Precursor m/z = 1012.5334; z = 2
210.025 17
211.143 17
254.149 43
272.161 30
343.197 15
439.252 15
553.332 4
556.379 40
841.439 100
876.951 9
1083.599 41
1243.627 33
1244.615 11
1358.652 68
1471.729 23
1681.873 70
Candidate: ISAAPLIDC(+57.02)PAC(+57.02)QAPALKK, fairly confident
PTMs: carbamidomethylation on C9 and carbamidomethylation on C12
Elemental formula: C88H150N24O26S2
Precursor error: -3.6 ppm
Cleavages seen: 7 of 18
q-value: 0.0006
Source protein: Putative regulatory protein FmdB zinc ribbon domain-containing protein (PP_1212, Q88NJ5)
Location: 21-39
Neutral mass: 2023.052 Da
Peak labels:
210.025 17 ?
211.143 17 PL internal
254.149 43 b3-H2O
272.161 30 b3
343.197 15 b4
439.252 15 PLID internal
553.332 4 b6
556.379 40 y5
841.439 100 y15++
876.951 9 y16++
1083.599 41 y10
1243.627 33 y11
1244.615 11 ?
1358.652 68 y12
1471.729 23 y13
1681.873 70 y15

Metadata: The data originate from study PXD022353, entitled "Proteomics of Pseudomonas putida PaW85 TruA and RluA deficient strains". The analysed material came from Pseudomonas putida KT2440. Sample conditions: strain: PaW85 (KT2440 isogenic); material: whole cells; genotype: truA deletion; medium: M9 glucose + casamino acids; time: mid-log phase. Peptides were generated by digestion with trypsin. Spectra were acquired on LTQ Orbitrap XL.